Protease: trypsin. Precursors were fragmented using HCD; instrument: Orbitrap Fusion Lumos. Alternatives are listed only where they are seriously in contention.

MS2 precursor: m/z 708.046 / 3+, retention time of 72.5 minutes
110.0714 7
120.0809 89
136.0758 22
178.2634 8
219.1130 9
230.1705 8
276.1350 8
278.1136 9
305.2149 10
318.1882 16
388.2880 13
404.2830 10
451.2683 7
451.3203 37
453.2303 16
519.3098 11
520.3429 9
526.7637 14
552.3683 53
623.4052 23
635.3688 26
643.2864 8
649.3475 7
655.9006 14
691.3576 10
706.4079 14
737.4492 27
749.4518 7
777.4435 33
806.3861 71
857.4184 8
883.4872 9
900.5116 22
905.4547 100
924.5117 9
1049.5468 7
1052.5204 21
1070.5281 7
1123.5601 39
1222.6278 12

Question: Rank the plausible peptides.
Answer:
  (+304.21)-VDGN(+0.98)DVFAVYNATK(+304.21), probability 90%

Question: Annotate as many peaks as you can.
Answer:
* 120.0809 = imm F
* 136.0758 = imm Y
* 219.1130 = internal FA
* 278.1136 = internal YN
* 305.2149 = intact tag
* 404.2830 = b1
* 451.3203 = y1
* 519.3098 = b2
* 552.3683 = y2
* 623.4052 = y3
* 691.3576 = b4
* 737.4492 = y4
* 806.3861 = b5
* 883.4872 = y5-NH3
* 900.5116 = y5
* 905.4547 = b6
* 1052.5204 = b7
* 1123.5601 = b8
* 1222.6278 = b9